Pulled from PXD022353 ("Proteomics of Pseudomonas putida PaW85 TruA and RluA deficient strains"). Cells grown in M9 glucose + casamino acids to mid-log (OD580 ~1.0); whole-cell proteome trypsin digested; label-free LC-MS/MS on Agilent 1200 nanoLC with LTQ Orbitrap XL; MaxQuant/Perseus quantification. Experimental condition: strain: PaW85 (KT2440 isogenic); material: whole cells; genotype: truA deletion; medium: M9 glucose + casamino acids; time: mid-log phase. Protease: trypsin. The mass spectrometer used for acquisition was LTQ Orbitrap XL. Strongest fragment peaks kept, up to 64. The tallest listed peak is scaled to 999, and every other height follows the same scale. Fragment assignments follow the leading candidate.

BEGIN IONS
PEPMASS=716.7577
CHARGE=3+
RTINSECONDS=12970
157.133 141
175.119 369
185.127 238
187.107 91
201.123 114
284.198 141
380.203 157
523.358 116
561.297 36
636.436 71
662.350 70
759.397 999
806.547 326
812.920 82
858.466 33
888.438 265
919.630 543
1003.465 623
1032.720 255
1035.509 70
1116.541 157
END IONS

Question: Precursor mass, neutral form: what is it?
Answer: 2147.251 Da; that is (m/z − 1.00728) times 3.

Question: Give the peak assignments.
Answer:
157.13  a2
175.12  y1
185.13  b2
284.20  b3
380.20  y7²⁺
561.30  y5
662.35  y6
759.40  y7
806.55  b8
888.44  y8
919.63  b9
1003.47  y9
1032.72  b10
1116.54  y10

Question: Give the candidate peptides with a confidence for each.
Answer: ALVLKPALILLDEPTSALDR
Est. probability: 0.99

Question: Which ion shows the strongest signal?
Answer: m/z 759.397 is assigned as y7, that is, the last 7 residues (PTSALDR), charge 1+.

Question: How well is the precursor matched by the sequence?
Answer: The expected m/z is 716.7595, making the error -2.5 ppm.